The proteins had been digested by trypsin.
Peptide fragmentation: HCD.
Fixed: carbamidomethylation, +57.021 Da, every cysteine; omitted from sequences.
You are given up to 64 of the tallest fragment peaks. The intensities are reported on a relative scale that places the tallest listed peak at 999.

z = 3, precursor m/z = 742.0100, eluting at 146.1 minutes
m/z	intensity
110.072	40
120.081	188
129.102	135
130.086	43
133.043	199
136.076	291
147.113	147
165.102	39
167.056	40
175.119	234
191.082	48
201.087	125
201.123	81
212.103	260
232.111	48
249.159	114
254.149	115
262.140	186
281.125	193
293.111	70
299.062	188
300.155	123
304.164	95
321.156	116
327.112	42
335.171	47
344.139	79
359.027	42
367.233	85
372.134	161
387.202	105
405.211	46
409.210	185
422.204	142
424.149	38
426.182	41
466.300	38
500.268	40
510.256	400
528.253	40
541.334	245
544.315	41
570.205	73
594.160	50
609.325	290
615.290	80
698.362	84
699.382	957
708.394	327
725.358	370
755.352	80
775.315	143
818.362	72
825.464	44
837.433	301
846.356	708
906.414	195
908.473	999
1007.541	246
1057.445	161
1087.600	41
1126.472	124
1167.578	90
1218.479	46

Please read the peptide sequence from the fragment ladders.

With m/z 742.0100 and charge 3+, the precursor has a neutral mass of 2223.008 Da.

For the y series, read from the C-terminus and start from water plus a proton (19.018):
y1 147.113: +128.095 = K
y2 262.140: +115.027 = D
y3 409.210: +147.070 = F
y4 510.256: +101.046 = T
y5 609.325: +99.069 = V
y6 708.394: +99.069 = V
y7 837.433: +129.039 = E
y8 908.473: +71.040 = A
y9 1007.541: +99.068 = V
y10 1167.578: +160.037 = C(+57.02)
Interval from the last y ion to the full peptide (MH+): 1056.44 = an open gap

b ions read from the N-terminal end; the starting point is a proton (1.007):
b? 528.253: +527.246 = an open gap
b? 615.290: +87.037 = S
b? 775.315: +160.025 = C(+57.02)
b? 846.356: +71.041 = A
b? 1057.445: +211.089 = maybe N + P; order not shown

These steps get as far as [gap 527.246]SCA[gap 211.089]CVAEVVTFDK, leaving the gaps open.

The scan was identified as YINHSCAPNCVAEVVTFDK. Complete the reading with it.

527.246: YINH, 527.249 by calculation
211.089: PN, 211.096 by calculation
Total: 2223.009 Da calculated, 2223.008 Da from the precursor.

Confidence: 0.99
Explained peaks: 110.07 is Imm-H; 120.08 is Imm-F; 129.10 is y_1-H2O; 130.09 is y_1-NH3; 133.04 is Imm-C(cam); 136.08 is Imm-Y; 147.11 is y_1; 201.09 is internal AE; 201.12 is internal VT; 212.10 is internal PN; 249.16 is a_2; 262.14 is y_2; 300.16 is internal VAE; 372.13 is internal PNC; 409.21 is y_3; 510.26 is y_4; 528.25 is b_4; 609.33 is y_5; 615.29 is b_5; 708.39 is y_6; 725.36 is y_13++; 775.32 is b_6; 818.36 is a_7; 837.43 is y_7; 846.36 is b_7; 908.47 is y_8; 1007.54 is y_9; 1057.45 is b_9; 1167.58 is y_10